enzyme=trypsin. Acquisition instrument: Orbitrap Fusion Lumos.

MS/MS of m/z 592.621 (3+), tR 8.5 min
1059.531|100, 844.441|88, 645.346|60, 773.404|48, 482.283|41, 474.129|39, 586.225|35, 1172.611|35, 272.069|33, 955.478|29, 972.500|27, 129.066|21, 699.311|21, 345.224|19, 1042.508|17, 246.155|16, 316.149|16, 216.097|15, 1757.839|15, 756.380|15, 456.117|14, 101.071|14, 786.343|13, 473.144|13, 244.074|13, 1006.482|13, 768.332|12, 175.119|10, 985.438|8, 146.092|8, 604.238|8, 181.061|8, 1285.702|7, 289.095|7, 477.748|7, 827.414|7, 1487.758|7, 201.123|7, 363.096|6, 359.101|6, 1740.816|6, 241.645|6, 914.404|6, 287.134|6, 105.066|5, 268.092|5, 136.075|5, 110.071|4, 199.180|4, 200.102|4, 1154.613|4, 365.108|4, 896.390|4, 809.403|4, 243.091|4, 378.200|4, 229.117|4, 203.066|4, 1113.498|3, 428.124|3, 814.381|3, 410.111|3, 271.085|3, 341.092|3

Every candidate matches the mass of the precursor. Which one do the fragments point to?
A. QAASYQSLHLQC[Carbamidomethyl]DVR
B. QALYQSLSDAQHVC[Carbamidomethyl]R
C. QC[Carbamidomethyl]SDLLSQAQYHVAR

QC[Carbamidomethyl]SDLLSQAQYHVAR, choice C.

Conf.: 99%
Peak identities: [(101.07, "a1"), (110.07, "imm(H)"), (136.08, "imm(Y)"), (175.12, "y1"), (200.10, "internal-QA"), (201.12, "internal-LS"), (203.07, "internal-SD"), (216.10, "internal-SQ"), (229.12, "internal-DL"), (241.65, "y4++"), (246.16, "y2"), (271.09, "b2-H2O"), (272.07, "b2-NH3"), (287.13, "internal-SQA"), (289.10, "b2"), (316.15, "internal-SDL"), (345.22, "y3"), (359.10, "b3-NH3"), (363.10, "internal-C[Carbamidomethyl]SD"), (473.14, "b4-H2O"), (474.13, "b4-NH3"), (482.28, "y4"), (586.23, "b5-H2O"), (604.24, "b5"), (645.35, "y5"), (699.31, "b6-H2O"), (756.38, "y6-NH3"), (773.40, "y6"), (786.34, "b7-H2O"), (827.41, "y7-NH3"), (844.44, "y7"), (914.40, "b8-H2O"), (955.48, "y8-NH3"), (972.50, "y8"), (985.44, "b9-H2O"), (1042.51, "y9-NH3"), (1059.53, "y9"), (1113.50, "b10-H2O"), (1154.61, "y10-H2O"), (1172.61, "y10"), (1285.70, "y11"), (1487.76, "y13")]